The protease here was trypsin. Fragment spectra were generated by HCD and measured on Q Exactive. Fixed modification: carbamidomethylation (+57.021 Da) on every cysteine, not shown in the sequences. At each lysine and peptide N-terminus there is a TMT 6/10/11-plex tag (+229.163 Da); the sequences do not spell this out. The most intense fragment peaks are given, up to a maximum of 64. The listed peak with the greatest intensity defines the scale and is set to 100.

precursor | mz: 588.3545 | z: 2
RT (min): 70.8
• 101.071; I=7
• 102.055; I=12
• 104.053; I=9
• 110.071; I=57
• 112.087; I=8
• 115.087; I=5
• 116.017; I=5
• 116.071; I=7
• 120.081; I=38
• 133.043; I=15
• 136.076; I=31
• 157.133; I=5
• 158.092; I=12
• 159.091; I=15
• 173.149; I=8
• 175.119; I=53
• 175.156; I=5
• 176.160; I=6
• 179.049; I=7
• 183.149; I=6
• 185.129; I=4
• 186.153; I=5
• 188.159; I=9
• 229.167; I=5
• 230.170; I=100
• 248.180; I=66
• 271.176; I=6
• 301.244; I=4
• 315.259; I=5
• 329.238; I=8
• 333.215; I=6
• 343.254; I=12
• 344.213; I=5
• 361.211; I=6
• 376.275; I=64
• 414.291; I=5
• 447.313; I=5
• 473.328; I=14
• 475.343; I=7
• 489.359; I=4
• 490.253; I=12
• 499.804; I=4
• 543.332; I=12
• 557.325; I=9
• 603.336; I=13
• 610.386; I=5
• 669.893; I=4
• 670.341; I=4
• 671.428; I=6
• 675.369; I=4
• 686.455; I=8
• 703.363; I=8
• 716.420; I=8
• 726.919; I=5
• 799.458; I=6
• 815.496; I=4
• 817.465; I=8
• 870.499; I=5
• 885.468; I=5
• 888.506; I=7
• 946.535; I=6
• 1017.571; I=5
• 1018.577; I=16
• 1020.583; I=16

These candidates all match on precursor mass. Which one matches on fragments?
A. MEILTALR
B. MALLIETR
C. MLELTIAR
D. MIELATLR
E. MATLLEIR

Best fit: A
Matches among the b and y ions: 9 for A, 3 for B, 6 for C, 6 for D and 4 for E.

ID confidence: 99%
Fragment assignments:
| m/z | ion |
|---|---|
| 102.06 | imm(E) |
| 104.05 | imm(M) |
| 112.09 | imm(R-NH3) |
| 158.09 | y1-NH3 |
| 175.12 | y1 |
| 230.17 | intact tag |
| 271.18 | y2-NH3 |
| 333.22 | a1 |
| 361.21 | b1 |
| 490.25 | b2 |
| 603.34 | b3 |
| 686.46 | y6 |
| 716.42 | b4 |
| 799.46 | b5-H2O |
| 815.50 | y7 |
| 817.47 | b5 |
| 870.50 | b6-H2O |
| 888.51 | b6 |